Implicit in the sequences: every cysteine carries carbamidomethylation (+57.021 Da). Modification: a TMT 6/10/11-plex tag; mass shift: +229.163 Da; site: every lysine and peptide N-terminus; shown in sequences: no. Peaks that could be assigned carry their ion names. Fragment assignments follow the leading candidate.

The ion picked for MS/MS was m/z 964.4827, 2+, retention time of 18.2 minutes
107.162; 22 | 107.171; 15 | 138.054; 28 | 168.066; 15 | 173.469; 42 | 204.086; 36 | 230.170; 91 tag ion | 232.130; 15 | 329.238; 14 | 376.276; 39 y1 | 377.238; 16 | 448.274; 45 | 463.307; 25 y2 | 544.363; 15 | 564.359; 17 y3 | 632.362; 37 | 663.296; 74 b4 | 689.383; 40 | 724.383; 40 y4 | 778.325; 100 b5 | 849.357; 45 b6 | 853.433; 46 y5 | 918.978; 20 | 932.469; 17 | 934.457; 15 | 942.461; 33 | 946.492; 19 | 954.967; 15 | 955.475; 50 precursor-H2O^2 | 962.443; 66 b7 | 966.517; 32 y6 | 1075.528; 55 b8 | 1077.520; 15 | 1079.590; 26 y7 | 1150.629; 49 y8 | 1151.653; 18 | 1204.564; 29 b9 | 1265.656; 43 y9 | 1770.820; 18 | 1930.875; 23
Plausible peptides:
- GTCDDALIECTSK (prob. 99%)
Chemical formula: C73[13C]8H136N18[15N]2O29S2; Theoretical neutral mass: 1926.9433 Da; Cleavages seen: 9 of 12; Organism: Chlamydomonas reinhardtii; Order not shown by the fragments: G1-D4

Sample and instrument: The material is from Chlamydomonas reinhardtii. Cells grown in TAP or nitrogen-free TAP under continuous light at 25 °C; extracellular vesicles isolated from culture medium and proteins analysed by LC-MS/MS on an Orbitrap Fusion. Sample conditions: material: extracellular vesicles from culture medium. Protease used: trypsin. Instrument and fragmentation method: Orbitrap Fusion, HCD.